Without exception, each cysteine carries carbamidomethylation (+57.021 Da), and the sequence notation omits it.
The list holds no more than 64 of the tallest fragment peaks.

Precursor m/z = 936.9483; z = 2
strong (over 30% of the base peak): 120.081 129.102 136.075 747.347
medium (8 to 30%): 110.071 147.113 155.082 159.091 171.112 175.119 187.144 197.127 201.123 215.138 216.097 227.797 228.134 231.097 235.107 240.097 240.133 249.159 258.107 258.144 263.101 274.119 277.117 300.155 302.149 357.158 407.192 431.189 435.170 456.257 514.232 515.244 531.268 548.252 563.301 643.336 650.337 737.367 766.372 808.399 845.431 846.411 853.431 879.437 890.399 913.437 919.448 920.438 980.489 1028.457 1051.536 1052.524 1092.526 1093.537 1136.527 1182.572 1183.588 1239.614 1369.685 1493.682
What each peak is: 120.081: imm. F; 129.102: y1-H2O; 136.075: imm. Y; 159.091: imm. W; 147.113: y1; 1369.685: y11; 514.232: internal-TEPW; 274.119: b2; 845.431: y7; 643.336: y5; 357.158: b3-H2O
Leading candidate: WSTEPWIQMAYSFVK 75%
Precursor neutral mass: 1871.882 Da

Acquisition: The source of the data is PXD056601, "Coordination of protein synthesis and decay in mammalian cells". The sample was obtained from Mus musculus. FASP digestion (TCEP reduction, iodoacetamide alkylation, trypsin/LysC), C18 StageTip desalting; nanoLC on 50 cm C18 column, 150 min gradient, Orbitrap Exploris 480, data-dependent HCD acquisition, label-free quantification. Proteolytic enzyme: trypsin. Instrument: Orbitrap Exploris 480; fragmentation: HCD.